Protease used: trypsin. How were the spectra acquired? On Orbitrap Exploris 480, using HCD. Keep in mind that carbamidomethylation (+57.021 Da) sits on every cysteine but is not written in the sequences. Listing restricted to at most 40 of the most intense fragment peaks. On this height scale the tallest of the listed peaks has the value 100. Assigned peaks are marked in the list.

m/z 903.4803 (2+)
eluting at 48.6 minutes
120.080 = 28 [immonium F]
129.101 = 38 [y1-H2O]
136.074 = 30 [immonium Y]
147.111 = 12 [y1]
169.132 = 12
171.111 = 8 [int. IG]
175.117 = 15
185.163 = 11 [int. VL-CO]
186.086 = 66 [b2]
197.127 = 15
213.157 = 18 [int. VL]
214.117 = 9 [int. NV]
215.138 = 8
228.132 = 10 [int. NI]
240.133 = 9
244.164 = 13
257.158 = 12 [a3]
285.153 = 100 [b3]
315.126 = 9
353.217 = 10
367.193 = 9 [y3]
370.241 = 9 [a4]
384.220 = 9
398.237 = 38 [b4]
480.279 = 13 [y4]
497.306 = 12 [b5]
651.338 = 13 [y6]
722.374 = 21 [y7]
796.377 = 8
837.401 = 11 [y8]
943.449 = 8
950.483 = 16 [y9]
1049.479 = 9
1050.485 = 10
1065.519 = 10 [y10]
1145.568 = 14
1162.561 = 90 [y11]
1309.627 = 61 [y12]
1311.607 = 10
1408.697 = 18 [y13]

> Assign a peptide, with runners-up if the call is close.
1. ANVLVFPDLDAGNIGYK	0.99

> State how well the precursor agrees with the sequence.
Since the calculated m/z is 903.4753, the error works out to +5.6 ppm.

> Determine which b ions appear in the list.
b2, b3, b4 and b5.

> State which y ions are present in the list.
y1, y3, y4, y6, y7, y8, y9, y10, y11, y12 and y13.